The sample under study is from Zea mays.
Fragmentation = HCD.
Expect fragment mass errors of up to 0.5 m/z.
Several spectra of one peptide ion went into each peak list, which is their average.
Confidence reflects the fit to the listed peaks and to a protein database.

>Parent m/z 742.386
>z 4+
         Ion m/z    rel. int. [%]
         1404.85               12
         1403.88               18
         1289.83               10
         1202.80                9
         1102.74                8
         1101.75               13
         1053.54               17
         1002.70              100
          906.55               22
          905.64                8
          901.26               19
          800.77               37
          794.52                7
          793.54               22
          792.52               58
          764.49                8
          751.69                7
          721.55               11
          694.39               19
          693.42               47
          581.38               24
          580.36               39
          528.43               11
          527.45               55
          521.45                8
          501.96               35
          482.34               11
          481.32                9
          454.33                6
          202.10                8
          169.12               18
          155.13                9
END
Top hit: HC[+57.0215]PNALVNM[+15.9949]ISNPVNSTVPIAAEVFKK (confidence 99%)
Modifications: carbamidomethylation on C2 and oxidation on M9
Peak assignments: y9 (1002.70); y7 (792.52); b9++ (527.45); b6 (693.42); b5 (580.36); y15++ (800.77); y14+++ or y9++ (501.96); y7 13C (793.54); b8 (906.55); b6 13C (694.39); y17++ (901.26); y13 (1403.88); b9 (1053.54); y10 (1101.75); y13 13C (1404.85); y6 (721.55); y12 (1289.83); a4 (481.32); y11 (1202.80); y4 (521.45); y8 (905.64); y10 13C (1102.74); a7 (764.49)